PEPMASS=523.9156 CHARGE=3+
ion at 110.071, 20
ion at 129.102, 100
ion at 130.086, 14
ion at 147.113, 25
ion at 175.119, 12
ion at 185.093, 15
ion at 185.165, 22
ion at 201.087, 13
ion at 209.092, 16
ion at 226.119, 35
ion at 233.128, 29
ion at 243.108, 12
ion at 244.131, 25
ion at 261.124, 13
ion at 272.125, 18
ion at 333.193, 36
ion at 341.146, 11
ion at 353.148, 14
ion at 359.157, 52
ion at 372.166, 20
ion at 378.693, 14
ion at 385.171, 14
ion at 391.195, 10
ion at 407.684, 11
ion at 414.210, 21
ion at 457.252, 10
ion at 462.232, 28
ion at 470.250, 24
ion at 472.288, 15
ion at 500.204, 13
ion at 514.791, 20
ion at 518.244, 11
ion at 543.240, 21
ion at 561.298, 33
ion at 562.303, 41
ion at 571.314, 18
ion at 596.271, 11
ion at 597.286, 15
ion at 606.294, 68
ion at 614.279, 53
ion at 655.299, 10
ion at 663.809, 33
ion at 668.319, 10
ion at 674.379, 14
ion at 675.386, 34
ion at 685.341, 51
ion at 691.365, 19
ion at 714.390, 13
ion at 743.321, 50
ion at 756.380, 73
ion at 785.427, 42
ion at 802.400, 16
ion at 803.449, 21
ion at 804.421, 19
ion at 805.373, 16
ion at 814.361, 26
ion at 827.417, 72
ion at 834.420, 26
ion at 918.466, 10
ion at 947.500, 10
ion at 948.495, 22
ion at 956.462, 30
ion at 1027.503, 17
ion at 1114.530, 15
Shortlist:
1. DKDPSAEAANTHWK, 99%
Molecular formula: C67H100N20O24
Calculated monoisotopic mass: 1568.7219 Da
Precursor mass error: +1.9 ppm
Explained intensity: 64%
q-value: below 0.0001
Peak annotations: imm. H = 110.071; y1-H2O = 129.102; y1-NH3 = 130.086; y1 = 147.113; PS internal = 185.093; AE internal = 201.087; b2-H2O = 226.119; b2 = 244.131; b5++ = 272.125; y2 = 333.193; b3-H2O = 341.146; b3 = 359.157; b7++ = 372.166; y6++ = 378.693; PSAE internal = 385.171; b8++ = 407.684; y7++ = 414.210; y3 = 470.250; precursor-NH3+++ = 518.244; b5 = 543.240; b6-H2O = 596.271; y11-H2O++ = 597.286; y11++ = 606.294; b6 = 614.279; y12-NH3++ = 655.299; y12++ = 663.809; y5-NH3 = 668.319; y5 = 685.341; b7 = 743.321; y6 = 756.380; b8 = 814.361; y7 = 827.417; y8 = 956.462; y9 = 1027.503; y10 = 1114.530
Likely co-fragmented peptide: GGQQLVASER, charge 2, m/z 522.78; its peaks: y1 = 175.119; b3 = 243.108; y3 = 391.195; y4 = 462.232; y5 = 561.298

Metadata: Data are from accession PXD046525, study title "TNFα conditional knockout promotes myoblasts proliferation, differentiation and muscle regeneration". The analysed material came from Mus musculus. The protease here was trypsin. Recorded with HCD fragmentation (instrument: Orbitrap Exploris 480).